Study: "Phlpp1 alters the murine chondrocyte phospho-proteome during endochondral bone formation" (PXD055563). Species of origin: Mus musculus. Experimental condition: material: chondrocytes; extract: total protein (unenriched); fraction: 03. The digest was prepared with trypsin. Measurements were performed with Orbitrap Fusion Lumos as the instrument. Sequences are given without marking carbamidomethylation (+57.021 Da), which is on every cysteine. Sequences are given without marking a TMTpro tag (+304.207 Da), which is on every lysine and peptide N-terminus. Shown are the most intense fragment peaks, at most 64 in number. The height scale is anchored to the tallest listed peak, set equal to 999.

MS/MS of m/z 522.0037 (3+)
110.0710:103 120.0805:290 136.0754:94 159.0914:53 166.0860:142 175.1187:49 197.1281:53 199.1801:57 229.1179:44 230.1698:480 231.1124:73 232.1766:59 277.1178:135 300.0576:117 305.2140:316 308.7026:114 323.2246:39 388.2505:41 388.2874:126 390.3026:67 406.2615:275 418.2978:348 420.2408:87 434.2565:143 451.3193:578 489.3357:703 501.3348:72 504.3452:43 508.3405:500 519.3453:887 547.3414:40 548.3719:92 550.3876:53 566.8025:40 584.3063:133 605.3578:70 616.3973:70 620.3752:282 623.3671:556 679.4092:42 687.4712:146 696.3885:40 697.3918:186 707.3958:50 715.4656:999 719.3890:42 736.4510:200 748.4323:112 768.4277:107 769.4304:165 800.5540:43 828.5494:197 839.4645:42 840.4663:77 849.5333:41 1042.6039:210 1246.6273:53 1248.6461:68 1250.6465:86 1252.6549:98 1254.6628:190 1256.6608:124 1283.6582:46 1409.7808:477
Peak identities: 305.2140 [intact tag], 406.2615 [b1], 451.3193 [y1], 501.3348 [b2-H2O], 508.3405 [y2], 519.3453 [b2], 605.3578 [y3-H2O], 616.3973 [b3], 623.3671 [y3], 687.4712 [a4], 715.4656 [b4], 736.4510 [y4], 800.5540 [a5], 828.5494 [b5], 849.5333 [y5]
Rank 1: TIPVILDGK (0.99)
PTMs: only the fixed ones
Chemical formula: C60[13C]14H128N12[15N]4O19
Monoisotopic mass: 1562.9893 Da
Mass error: -0.0 ppm
Explained intensity: 44%
Bond coverage: 8 of 8
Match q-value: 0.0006
From protein: ATP-dependent RNA helicase DDX54 (Ddx54, Q8K4L0)
Protein positions: 125-133
Residues the ladder does not order: none